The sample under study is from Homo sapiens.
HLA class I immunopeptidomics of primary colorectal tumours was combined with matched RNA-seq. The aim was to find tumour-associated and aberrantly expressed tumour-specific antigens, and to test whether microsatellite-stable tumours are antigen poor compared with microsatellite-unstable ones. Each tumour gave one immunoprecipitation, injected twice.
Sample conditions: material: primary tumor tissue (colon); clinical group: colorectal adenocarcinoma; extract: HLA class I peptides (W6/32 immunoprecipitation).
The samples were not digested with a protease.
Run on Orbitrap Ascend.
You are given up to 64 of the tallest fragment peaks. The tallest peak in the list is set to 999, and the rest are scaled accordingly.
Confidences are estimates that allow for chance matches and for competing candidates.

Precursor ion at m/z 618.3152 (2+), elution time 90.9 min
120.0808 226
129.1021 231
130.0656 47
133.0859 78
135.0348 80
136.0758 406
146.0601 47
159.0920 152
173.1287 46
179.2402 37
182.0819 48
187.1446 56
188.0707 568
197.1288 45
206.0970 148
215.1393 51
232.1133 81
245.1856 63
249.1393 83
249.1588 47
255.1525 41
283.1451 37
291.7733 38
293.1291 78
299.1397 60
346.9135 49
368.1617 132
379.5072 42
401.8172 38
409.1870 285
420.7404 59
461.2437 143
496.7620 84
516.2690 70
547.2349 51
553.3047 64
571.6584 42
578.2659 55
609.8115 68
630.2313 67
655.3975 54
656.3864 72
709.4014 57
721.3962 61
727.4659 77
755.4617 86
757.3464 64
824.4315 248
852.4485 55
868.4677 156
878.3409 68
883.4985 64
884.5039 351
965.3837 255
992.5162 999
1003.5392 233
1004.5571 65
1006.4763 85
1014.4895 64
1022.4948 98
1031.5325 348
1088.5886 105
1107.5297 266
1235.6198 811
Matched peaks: {"120.0808": "immonium F", "136.0758": "immonium Y", "159.0920": "immonium W", "368.1617": "y2", "516.2690": "b8^2", "721.3962": "b6", "868.4677": "b7", "1003.5392": "a8", "1006.4763": "y7", "1031.5325": "b8", "1107.5297": "y8", "1235.6198": "p"}
Sequence: KTSRTFFYW
Assignment confidence: very strong, 99%
PTMs: none | Theoretical neutral mass: 1234.6135 Da | Mass error: +1.9 ppm | Explained intensity: 34% | Backbone bonds with an ion: 5 of 8 | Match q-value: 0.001 | Protein match: Acetyl-CoA carboxylase 1 (ACACA, Q13085) | Taxon: Homo sapiens